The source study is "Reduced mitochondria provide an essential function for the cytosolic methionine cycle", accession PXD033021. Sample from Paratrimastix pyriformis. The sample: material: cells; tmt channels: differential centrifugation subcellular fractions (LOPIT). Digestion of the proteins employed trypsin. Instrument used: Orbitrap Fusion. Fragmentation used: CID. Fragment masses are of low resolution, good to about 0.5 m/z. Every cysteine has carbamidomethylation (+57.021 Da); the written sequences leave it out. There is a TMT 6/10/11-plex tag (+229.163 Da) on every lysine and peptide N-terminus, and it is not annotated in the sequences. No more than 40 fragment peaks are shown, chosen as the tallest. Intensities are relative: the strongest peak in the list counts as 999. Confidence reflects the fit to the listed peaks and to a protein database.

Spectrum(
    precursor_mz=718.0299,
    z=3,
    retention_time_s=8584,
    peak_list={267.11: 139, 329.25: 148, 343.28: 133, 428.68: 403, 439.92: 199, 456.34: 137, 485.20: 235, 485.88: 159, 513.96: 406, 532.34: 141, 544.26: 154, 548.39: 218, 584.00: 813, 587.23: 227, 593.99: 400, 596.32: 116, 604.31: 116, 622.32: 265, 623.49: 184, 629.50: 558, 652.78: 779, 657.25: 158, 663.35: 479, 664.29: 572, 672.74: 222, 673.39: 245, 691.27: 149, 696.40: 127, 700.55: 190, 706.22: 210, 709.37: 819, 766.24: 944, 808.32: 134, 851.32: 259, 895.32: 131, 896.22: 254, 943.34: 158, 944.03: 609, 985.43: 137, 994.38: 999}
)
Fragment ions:
y_2 +TF	267.11
y_6	622.32
y_7 +S	709.37
y_8 +V	808.32
y_9 +S	895.32
b_1 +V	329.25
b_3 +VG	485.20
b_5 +PN	696.40
b_8^2 +CLG	513.96
b_9^2 +C	593.99
b_10^2 +A	629.50
b_11^2 +S	672.74
b_13^2 +VS	766.24
b_15^2 +GL	851.32
b_17^2 +NA	943.34
b_18^2 +T	994.38
y_6-H2O	604.31
y_7-H2O	691.27
Candidate: VVGPNCLGCASVSGLNATF (confidence 0.99)
Modifications: only the fixed ones; Molecular formula: C89[13C]4H151N24[15N]O29S2; Error: +1.1 ppm; Explained intensity: 49%; Bonds covered: 12 of 18; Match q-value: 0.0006; Taxon: Paratrimastix pyriformis